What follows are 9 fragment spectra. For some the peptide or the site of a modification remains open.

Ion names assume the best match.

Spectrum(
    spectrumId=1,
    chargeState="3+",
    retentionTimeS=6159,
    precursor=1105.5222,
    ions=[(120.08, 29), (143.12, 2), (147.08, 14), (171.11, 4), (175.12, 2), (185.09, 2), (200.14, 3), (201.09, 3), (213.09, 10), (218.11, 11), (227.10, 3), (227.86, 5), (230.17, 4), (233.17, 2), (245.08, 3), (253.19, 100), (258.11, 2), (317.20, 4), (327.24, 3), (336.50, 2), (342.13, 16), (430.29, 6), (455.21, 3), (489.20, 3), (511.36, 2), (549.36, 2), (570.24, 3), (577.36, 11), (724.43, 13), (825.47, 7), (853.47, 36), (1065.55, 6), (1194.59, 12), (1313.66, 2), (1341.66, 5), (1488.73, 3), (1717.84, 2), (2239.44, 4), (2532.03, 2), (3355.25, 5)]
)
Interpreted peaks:
120.08	immonium F
143.12	internal GI-CO
147.08	y1+
171.11	internal GI
185.09	internal PD-CO
201.09	y2-NH3+
213.09	internal PD
218.11	y2+
227.10	internal EP
230.17	intact tag
245.08	internal DE
317.20	b1+
342.13	internal EPD
430.29	b2+
455.21	internal IDPE
489.20	internal FEPD
549.36	a3+
570.24	internal PEDLD
577.36	b3+
724.43	b4+
825.47	a5+
853.47	b5+
1065.55	b7+
1194.59	b8+
1313.66	a9+
1341.66	b9+
1488.73	b10+
ID: (+229.16)-SLFFEPDEFFIDPEDLDDNANGGIAVAQ
Confidence in the match: 0.90
Lower-ranked matches: none in contention
Modifications: a TMT 6/10/11-plex tag on the N-terminus | Precursor error: -1.7 ppm | Intensity explained: 61% | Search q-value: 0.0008 | Residues the ladder does not order: P6-D7, I11-V26

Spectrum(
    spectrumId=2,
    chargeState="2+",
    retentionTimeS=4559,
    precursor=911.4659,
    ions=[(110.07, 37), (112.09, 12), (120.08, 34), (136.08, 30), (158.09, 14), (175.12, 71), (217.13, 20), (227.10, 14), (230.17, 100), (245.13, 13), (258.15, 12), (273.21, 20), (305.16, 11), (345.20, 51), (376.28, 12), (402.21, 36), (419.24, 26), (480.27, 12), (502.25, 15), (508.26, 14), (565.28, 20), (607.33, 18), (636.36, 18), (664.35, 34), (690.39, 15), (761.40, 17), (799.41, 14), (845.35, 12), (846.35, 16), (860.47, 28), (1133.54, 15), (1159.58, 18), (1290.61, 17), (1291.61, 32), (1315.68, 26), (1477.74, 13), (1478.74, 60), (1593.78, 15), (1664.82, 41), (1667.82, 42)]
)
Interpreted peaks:
112.09	immonium R-NH3
120.08	immonium F
136.08	immonium Y
158.09	y1-NH3+
175.12	y1+
230.17	intact tag
305.16	y2-NH3+
345.20	b1+
402.21	y3-NH3+
419.24	y3+
480.27	a2+
508.26	b2+
565.28	b3+
636.36	a4+
664.35	b4+
690.39	y6+
1290.61	b10+
1477.74	y13+
ID: (+229.16)-DYGVLD(-18.01)EETGIPFR
Confidence in the match: 0.75
Lower-ranked matches: (+229.16)-DYGVLDE(-18.01)ETGIPFR [0.10]
Too few site-determining ions to place the modification firmly.

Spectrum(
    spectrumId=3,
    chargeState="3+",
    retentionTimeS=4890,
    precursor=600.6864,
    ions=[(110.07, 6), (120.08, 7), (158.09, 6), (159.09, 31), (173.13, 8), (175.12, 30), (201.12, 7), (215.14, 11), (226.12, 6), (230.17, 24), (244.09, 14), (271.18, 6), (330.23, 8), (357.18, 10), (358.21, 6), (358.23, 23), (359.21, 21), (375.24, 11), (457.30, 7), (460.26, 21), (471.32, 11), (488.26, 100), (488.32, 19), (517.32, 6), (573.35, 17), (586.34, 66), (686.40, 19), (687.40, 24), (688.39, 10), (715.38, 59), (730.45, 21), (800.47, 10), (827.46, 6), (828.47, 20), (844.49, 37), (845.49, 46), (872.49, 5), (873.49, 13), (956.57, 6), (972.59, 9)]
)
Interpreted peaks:
158.09	y1-NH3+
175.12	y1+
230.17	intact tag
271.18	y2-NH3+
357.18	b3+
358.21	y3-NH3+
375.24	y3+
488.32	y4+
730.45	y6+
827.46	y7-NH3+
844.49	y7+
956.57	b6+
ID: QLDELK(+229.16)NELLSLR
Confidence in the match: 0.99
Lower-ranked matches: none in contention
Modifications: a TMT 6/10/11-plex tag on K6 | Precursor error: +1.0 ppm | Intensity explained: 24% | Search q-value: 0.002 | Residues the ladder does not order: Q1-D3, E4-K6, E8-L9, S11-L12

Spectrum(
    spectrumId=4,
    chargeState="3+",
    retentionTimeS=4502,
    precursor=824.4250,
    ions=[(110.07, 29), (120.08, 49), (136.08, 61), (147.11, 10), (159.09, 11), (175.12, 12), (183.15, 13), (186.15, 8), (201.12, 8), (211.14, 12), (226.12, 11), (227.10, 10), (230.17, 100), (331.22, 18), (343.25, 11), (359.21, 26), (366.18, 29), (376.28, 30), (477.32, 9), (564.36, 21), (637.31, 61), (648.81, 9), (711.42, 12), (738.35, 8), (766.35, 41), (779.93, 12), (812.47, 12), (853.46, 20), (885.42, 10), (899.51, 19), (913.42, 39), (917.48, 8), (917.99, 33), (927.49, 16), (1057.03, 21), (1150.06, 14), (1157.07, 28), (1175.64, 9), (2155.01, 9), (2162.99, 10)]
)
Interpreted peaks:
120.08	immonium F
136.08	immonium Y
201.12	internal IS
227.10	internal PE
230.17	intact tag
331.22	a1+
359.21	b1+
376.28	y1+
477.32	y2+
564.36	y3+
637.31	b3+
711.42	y4+
738.35	a4+
766.35	b4+
812.47	y5+
885.42	a5+
899.51	y6+
913.42	b5+
917.48	y13++
917.99	y13++ iso1
1175.64	y8+
ID: (+229.16)-EYDEFPERYISTFSTK(+229.16) selected as M+1
Confidence in the match: 0.99
Lower-ranked matches: none in contention
Modifications: a TMT 6/10/11-plex tag on the N-terminus and a TMT 6/10/11-plex tag on K16 | Intensity explained: 67% | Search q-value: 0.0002 | Residues the ladder does not order: Y2-D3, P6-R8, Y9-I10

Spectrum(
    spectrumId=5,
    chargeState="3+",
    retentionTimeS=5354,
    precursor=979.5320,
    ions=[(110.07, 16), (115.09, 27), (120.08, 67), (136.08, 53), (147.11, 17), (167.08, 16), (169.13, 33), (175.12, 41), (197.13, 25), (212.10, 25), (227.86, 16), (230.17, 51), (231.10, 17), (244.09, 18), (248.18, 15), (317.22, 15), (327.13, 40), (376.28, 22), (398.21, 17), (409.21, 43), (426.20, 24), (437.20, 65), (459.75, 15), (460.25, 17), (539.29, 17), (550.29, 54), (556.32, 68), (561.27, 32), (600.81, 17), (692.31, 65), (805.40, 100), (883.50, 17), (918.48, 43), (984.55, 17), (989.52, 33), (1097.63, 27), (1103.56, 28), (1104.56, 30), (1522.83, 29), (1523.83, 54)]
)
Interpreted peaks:
175.12	y1+
230.17	intact tag
327.13	internal PND
426.20	internal PNDV
539.29	y5-NH3+
556.32	y5+
561.27	b3+
692.31	b4+
805.40	b5+
883.50	y8+
918.48	b6+
984.55	y9+
989.52	b7+
1097.63	y10+
1103.56	b8+
1104.56	b8+ iso1
1522.83	y14+
1523.83	y14+ iso1
ID: (+229.16)-DTDMILANPVLPNDVLTEVVPGNIR selected as M+2
Confidence in the match: 0.95
Lower-ranked matches: none in contention
Modifications: a TMT 6/10/11-plex tag on the N-terminus | Intensity explained: 54% | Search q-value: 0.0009 | Residues the ladder does not order: D1-D3, P9-L11, P12-V15, E18-V20, P21-I24

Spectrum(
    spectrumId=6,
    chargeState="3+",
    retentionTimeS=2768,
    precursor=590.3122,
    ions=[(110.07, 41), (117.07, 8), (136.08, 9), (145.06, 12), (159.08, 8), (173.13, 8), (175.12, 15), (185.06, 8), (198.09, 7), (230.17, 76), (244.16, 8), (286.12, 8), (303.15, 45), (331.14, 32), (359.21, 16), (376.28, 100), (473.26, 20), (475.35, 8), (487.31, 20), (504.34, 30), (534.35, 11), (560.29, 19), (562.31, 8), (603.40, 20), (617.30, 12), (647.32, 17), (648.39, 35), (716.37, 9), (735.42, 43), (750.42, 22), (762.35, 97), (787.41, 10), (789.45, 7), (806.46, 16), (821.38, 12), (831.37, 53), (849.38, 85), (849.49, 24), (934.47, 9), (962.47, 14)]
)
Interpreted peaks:
117.07	internal SG-CO
145.06	internal SG
159.08	internal AS
230.17	intact tag
244.16	y2-NH3++
359.21	b1+
376.28	y1+
473.26	b2+
487.31	y2-NH3+
504.34	y2+
560.29	b3+
647.32	b4+
648.39	y4+
735.42	y5+
762.35	b5+
806.46	y6+
821.38	a6+
831.37	b6-H2O+
849.38	b6+
934.47	a7+
962.47	b7+
ID: (+229.16)-ENSSDSLASGSQK(+229.16) selected as M+1
Confidence in the match: 0.99
Lower-ranked matches: none in contention
Modifications: a TMT 6/10/11-plex tag on the N-terminus and a TMT 6/10/11-plex tag on K13 | Intensity explained: 70% | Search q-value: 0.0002 | Residues the ladder does not order: G10-S11

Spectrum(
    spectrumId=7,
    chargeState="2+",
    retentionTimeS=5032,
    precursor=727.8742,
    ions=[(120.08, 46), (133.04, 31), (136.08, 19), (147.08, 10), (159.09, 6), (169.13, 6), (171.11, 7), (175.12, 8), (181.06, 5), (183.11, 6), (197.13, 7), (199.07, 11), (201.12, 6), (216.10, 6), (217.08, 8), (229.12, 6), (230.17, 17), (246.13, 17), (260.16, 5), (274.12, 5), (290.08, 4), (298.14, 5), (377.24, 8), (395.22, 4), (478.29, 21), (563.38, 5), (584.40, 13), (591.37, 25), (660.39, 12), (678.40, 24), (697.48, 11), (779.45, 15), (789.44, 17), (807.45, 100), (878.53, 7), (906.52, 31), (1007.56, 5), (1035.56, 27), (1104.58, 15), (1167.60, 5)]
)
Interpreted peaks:
120.08	immonium F
133.04	immonium C(cam)
147.08	y2+
171.11	internal LG
183.11	internal IS-H2O
199.07	internal SE-H2O
201.12	internal IS
217.08	internal SE
229.12	internal EV
230.17	intact tag
246.13	internal C(+57.02)L-CO
260.16	y3+
274.12	internal C(+57.02)L
290.08	internal EC(+57.02)
377.24	b1+
478.29	b2+
563.38	a3+
591.37	b3+
660.39	b4-H2O+
678.40	b4+
779.45	a5+
789.44	b5-H2O+
807.45	b5+
878.53	a6+
906.52	b6+
1007.56	a7+
1035.56	b7+
ID: (+229.16)-FTISEVEC(+57.02)LGA
Confidence in the match: 0.99
Lower-ranked matches: none in contention
Modifications: a TMT 6/10/11-plex tag on the N-terminus and carbamidomethylation on C8 | Precursor error: +0.9 ppm | Intensity explained: 81% | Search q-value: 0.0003 | Protein match: GH08937p (ND-24, Q7JYN2) | Position in protein: 189-199 | Residues the ladder does not order: G10-A11

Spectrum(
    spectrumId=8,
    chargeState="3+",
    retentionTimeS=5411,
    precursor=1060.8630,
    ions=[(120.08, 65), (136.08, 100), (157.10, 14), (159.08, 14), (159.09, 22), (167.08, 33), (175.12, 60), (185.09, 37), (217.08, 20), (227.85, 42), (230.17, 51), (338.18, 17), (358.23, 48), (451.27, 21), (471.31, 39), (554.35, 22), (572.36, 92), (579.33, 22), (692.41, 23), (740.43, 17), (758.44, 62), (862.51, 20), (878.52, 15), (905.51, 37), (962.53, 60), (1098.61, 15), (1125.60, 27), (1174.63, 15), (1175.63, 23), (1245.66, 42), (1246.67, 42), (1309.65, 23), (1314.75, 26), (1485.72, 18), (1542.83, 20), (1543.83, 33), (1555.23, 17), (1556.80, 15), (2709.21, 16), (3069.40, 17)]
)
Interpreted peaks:
120.08	immonium F
136.08	immonium Y
157.10	internal SP-CO
159.08	internal TG
159.09	immonium W
167.08	internal SP-H2O
175.12	y1+
185.09	internal SP
217.08	internal DT
230.17	intact tag
338.18	y2+
358.23	b1+
451.27	y3+
471.31	b2+
554.35	b3-H2O+
572.36	b3+
579.33	y4+
692.41	y5+
740.43	b4-H2O+
758.44	b4+
862.51	y7+
905.51	b5+
962.53	b6+
1125.60	b7+
1174.63	y10-CH4SO+
1175.63	y10-CH4SO+ iso1
1245.66	y11-CH4SO+
1246.67	y11-CH4SO+ iso1
1309.65	y11+
1485.72	b11+
1542.83	y14-CH4SO+
1543.83	y14-CH4SO+ iso1
ID: (+229.16)-QLTWFGYSDTGSPSIADNM(+15.99)GLLQLYR selected as M+2
Confidence in the match: 0.98
Lower-ranked matches: none in contention
Modifications: a TMT 6/10/11-plex tag on the N-terminus and oxidation on M19 | Intensity explained: 87% | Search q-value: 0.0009 | Residues the ladder does not order: S8-G11, S12-I15, A16-M19, G20-L21

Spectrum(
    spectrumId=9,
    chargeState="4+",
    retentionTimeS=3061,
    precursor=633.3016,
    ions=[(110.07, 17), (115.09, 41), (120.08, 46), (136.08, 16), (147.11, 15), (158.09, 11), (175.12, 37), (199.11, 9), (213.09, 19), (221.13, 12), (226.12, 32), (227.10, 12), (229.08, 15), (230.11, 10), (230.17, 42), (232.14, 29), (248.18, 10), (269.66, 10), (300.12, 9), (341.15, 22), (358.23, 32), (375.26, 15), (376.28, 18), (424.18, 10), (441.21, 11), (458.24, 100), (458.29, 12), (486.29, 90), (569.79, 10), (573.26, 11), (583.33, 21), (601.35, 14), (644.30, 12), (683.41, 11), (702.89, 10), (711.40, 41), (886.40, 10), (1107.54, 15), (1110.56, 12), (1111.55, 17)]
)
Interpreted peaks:
120.08	immonium F
158.09	y1-NH3+
175.12	y1+
199.11	internal PE-CO
213.09	internal PD
226.12	internal QP
227.10	internal PE
230.11	internal QT
230.17	intact tag
232.14	y2+
341.15	internal QPD
358.23	b1+
441.21	y4-NH3+
458.24	y4+
458.29	a2+
486.29	b2+
573.26	y5+
644.30	y6+
683.41	a4+
711.40	b4+
886.40	y10+
ID: (+229.16)-QQPQPDQTAGFSEGGGAADPEGR selected as M+1
Confidence in the match: 0.90
Lower-ranked matches: none in contention
Modifications: a TMT 6/10/11-plex tag on the N-terminus | Intensity explained: 68% | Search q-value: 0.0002 | Protein match: ATPase family AAA domain-containing protein 3A homolog (bor, Q9VEX6) | Position in protein: 10-32 | Residues the ladder does not order: P3-Q4, P5-E13, G14-A17, P20-E21

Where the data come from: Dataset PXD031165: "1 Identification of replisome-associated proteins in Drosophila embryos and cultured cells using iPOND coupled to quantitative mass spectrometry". The biological source of the sample is Drosophila melanogaster. Recorded for this sample: extract: iPOND streptavidin pull-down of EdU-labelled nascent chromatin; multiplexed conditions: EdU pulse and thymidine chase replicates. Digestion was done with trypsin. The peptide ions were fragmented by HCD.